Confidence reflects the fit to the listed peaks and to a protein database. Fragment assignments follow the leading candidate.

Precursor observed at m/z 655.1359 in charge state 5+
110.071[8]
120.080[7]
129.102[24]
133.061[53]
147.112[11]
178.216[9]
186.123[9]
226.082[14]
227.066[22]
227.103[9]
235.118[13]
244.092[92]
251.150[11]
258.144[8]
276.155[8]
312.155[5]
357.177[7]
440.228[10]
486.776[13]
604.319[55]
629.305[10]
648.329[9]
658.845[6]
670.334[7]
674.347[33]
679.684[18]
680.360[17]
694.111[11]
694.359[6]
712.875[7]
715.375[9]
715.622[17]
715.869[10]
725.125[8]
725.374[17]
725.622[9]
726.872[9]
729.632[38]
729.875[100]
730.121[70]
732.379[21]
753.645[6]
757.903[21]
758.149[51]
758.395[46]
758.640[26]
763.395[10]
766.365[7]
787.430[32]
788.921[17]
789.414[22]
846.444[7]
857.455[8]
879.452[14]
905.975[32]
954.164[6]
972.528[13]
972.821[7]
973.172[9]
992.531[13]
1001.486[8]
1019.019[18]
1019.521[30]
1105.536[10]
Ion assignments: y_1 (147.112); y_2 (276.155); y_6 (674.347); y_7 (787.430); y_9²⁺ (486.776); y_12²⁺ (658.845); y_13²⁺ (732.379); y_14²⁺ (788.921); y_15²⁺ (857.455); y_16²⁺ (905.975); y_16³⁺ (604.319); y_18²⁺ (1019.019); y_18³⁺ (679.684); y_22³⁺ (846.444); b_2 (244.092); b_3 (357.177); y_1-H2O (129.102); y_2-H2O (258.144); b_2-H2O (226.082); b_2-NH3 (227.066); imm H (110.071); imm F (120.080); y_14²⁺+i (789.414); y_18²⁺+i (1019.521)
Putative IDs:
#1 DQLGSSFHLHLPEPHIFQSEGKIGNQVEK | secure
Modified residues: none | Theoretical neutral mass: 3270.6422 Da | Share of listed intensity explained: 42% | Backbone bonds with an ion: 14 of 28 | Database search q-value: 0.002

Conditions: Experimental condition: run type: standard; material: synthetic tryptic peptide pool. Measured on Orbitrap Fusion ETD (HCD). No biological sample was used; the peptides were synthesised.